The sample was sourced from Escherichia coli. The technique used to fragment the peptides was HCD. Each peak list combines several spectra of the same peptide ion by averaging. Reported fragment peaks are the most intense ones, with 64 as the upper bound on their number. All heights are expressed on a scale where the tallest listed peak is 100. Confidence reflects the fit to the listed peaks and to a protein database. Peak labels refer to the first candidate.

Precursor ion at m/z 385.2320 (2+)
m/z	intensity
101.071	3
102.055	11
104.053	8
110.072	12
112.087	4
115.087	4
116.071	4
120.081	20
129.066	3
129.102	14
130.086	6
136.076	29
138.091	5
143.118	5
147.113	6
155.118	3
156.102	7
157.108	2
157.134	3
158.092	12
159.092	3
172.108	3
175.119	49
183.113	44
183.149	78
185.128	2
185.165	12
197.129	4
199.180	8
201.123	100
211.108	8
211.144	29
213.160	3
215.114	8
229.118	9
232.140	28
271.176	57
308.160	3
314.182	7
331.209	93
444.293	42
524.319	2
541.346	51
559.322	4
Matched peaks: 175.12 (y1), 232.14 (y2), 331.21 (y3), 444.29 (y4), 541.35 (y5), 271.18 (y5++), 229.12 (b2), 157.11 (y1-H2O), 158.09 (y1-NH3), 215.11 (y2-NH3), 314.18 (y3-NH3), 524.32 (y5-NH3), 211.11 (b2-H2O), 308.16 (b3-H2O), 102.06 (a1), 201.12 (a2), 183.15 (int. PI-CO), 185.17 (int. IV-CO), 197.13 (int. VP), 211.14 (int. PI), 213.16 (int. IV), 112.09 (imm R-NH3)
Candidate sequences: {"EVPIVGR": "very high"}
PTMs: none | Formula: C34H60N10O10 | Intensity explained: 76% | Bonds covered: 5 of 6 | Protein's organism: Escherichia coli | Residues whose order the peaks leave open: E1-V2